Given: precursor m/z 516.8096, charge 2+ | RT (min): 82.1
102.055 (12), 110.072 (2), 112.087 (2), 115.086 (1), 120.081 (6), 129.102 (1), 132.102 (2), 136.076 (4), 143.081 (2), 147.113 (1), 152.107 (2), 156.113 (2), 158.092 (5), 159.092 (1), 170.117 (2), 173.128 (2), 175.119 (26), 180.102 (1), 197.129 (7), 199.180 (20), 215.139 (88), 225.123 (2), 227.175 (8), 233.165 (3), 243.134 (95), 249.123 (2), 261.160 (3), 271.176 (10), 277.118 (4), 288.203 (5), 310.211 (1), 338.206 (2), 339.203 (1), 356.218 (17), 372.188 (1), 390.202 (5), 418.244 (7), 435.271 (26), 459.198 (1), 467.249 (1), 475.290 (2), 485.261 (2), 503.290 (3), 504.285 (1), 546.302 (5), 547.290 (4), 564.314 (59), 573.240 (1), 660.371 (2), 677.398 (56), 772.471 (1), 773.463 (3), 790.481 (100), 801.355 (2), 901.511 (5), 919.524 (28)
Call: LELIEFLR - very strong, 99%
Modifications: none
Calculated mass: 1031.6015 Da
Bonds covered: 7 of 7
Protein's organism: Drosophila melanogaster
Measured neutral mass: 1031.605 Da
Residues the ladder does not order: none
Labelled peaks:
| m/z | ion |
|---|---|
| 790.481 | y(6) |
| 243.134 | b(2) |
| 215.139 | a(2) |
| 564.314 | y(4) |
| 677.398 | y(5) |
| 919.524 | y(7) |
| 175.119 | y(1) |
| 435.271 | y(3) |
| 199.180 | internal LI-CO |
| 356.218 | b(3) |
| 102.055 | imm. E |
| 271.176 | y(2)-NH3 |
| 227.175 | internal LI |
| 418.244 | y(3)-NH3 |
| 120.081 | imm. F |
| 901.511 | y(7)-H2O |
| 158.092 | y(1)-NH3 |
| 288.203 | y(2) |
| 390.202 | internal IEF |
| 546.302 | y(4)-H2O |
| 547.290 | y(4)-NH3 |
| 277.118 | internal EF |
| 261.160 | internal FL |
| 233.165 | internal FL-CO |
| 660.371 | y(5)-NH3 |
| 249.123 | internal EF-CO |
| 338.206 | b(3)-H2O |
| 112.087 | imm. R-NH3 |
| 485.261 | internal ELIE |
| 225.123 | b(2)-H2O |
| 339.203 | y(5)++ |
| 772.471 | y(6)-H2O |

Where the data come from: In terms of species, the sample is from Drosophila melanogaster. The protease here was trypsin. The instrument in this experiment was Q Exactive; ions were fragmented by HCD.